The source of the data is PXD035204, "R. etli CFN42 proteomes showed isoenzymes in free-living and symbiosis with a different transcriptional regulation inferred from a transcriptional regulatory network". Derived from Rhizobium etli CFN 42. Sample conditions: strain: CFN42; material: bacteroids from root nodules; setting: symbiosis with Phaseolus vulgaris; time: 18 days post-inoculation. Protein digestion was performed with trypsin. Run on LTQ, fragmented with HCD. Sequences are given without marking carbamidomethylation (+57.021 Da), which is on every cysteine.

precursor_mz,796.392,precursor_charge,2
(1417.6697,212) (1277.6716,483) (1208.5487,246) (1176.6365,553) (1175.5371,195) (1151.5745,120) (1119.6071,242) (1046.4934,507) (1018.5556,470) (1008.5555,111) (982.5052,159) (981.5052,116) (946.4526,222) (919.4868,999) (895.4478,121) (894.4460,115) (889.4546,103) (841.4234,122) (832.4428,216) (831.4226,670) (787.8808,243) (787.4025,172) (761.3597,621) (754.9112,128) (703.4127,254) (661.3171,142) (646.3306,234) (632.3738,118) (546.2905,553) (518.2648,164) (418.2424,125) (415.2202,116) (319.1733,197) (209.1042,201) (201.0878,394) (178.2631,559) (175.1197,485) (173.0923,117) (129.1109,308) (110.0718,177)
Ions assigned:
831.42  y7
761.36  b6
546.29  y4
1046.49  b9
175.12  y1
1208.55  y10
787.88  precursor-17^2+
646.33  b5
946.45  y8
1417.67  b12
1175.54  b10
661.32  y5
Likeliest peptide: LNRFDDAVDELER
Conf.: firm
Alternative assignments: nothing close
Formula: C67H106N20O25 | Monoisotopic mass: 1590.7638 Da | Matched intensity: 38% | Source protein: Hypothetical conserved protein (RHE_CH00874, Q2KBV1) | Neutral mass: 1590.769 Da
Probable co-eluting peptide: AEITGTVSEATIVSGR/2 at m/z 795.92, with b2 201.09, y3 319.17, b4 415.22, y4 418.24, y6 632.37, y7 703.41, y9 919.49, y10 1018.56, y11 1119.61, y13 1277.67